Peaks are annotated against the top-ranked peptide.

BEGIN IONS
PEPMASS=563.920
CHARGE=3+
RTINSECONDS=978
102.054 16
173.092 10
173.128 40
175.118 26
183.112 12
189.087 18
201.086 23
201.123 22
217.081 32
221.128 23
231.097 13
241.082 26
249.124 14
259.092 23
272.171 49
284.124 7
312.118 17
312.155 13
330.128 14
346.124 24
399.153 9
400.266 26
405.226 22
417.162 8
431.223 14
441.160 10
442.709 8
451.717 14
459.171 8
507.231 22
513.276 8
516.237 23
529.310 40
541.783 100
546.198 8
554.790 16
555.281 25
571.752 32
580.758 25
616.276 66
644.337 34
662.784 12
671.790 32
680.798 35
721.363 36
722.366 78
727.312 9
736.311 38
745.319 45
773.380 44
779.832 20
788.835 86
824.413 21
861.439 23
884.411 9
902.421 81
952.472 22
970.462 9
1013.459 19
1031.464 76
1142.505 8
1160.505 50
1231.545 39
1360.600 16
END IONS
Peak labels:
  175.118 y1 +R
  272.171 y2 +P
  400.266 y3 +K
  529.310 y4 +E
  644.337 y5 +D
  773.380 y6 +E
  902.421 y7 +E
  451.717 y7^2+
  1031.464 y8 +E
  516.237 y8^2+
  1160.505 y9 +E
  580.758 y9^2+
  1231.545 y10 +A
  616.276 y10^2+
  1360.600 y11 +E
  680.798 y11^2+
  745.319 y12^2+ +E
  788.835 y13^2+ +S
  201.123 b2 +LS
  884.411 y7-H2O
  442.709 y7-H2O^2+
  1013.459 y8-H2O
  507.231 y8-H2O^2+
  1142.505 y9-H2O
  571.752 y9-H2O^2+
  671.790 y11-H2O^2+
  736.311 y12-H2O^2+
  779.832 y13-H2O^2+
  183.112 b2-H2O
  312.155 b3-H2O
  173.128 a2
  173.092 int(EA-CO)
  189.087 int(SE-CO)
  201.086 int(EA)
  217.081 int(SE)
  231.097 int(EE-CO)
  241.082 int(EE-H2O)
  259.092 int(EE)
  312.118 int(EEA-H2O)
  330.128 int(EEA)
  346.124 int(SEE)
  417.162 int(SEEA)
  459.171 int(EEAE)
  102.054 imm E
Peptide: LSEEAEEEEDEKPR, probability 99%
Calculated mass: 1688.7377 Da; Intensity explained: 73%; Protein match: Nucleolar protein 5, putative (TGME49_205510, S8F8S4); Observed mass: 1688.738 Da

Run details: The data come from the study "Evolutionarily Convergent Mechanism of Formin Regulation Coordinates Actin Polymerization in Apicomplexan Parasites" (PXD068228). Biological source: Toxoplasma gondii ME49. Sample conditions: strain: ME49; extract: in-gel tryptic digest. The protein sample was treated with trypsin for digestion. For these measurements the instrument was Orbitrap Eclipse.